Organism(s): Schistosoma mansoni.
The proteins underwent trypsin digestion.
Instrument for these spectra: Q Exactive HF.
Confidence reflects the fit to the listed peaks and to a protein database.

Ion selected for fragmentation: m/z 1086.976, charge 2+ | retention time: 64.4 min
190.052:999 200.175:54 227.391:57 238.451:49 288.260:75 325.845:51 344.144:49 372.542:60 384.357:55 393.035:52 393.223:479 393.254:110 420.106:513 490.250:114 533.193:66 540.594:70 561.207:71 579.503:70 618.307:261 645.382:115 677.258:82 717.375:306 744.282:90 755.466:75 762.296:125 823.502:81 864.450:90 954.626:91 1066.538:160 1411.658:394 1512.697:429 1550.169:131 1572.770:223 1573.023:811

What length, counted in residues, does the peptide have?
18 residues long.

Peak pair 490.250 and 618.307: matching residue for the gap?
Measured gap 128.057 versus residue mass 128.059: a match to glutamine (Q).

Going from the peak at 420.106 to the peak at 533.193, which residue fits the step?
Gap 113.087: leucine or isoleucine (L/I), residue mass 113.084.

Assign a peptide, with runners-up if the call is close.
(+42.01)-M(+15.99)DDLQTSEETTFVQDEVK
Certainty: 0.99

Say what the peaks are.
  190.052 b1+
  344.144 int DDL
  420.106 b3+
  490.250 y4+
  533.193 b4+
  618.307 y5+
  717.375 y6+
  744.282 b6-H2O+
  762.296 b6+
  864.450 y7+
  1066.538 y9+
  1411.658 y12+
  1512.697 y13+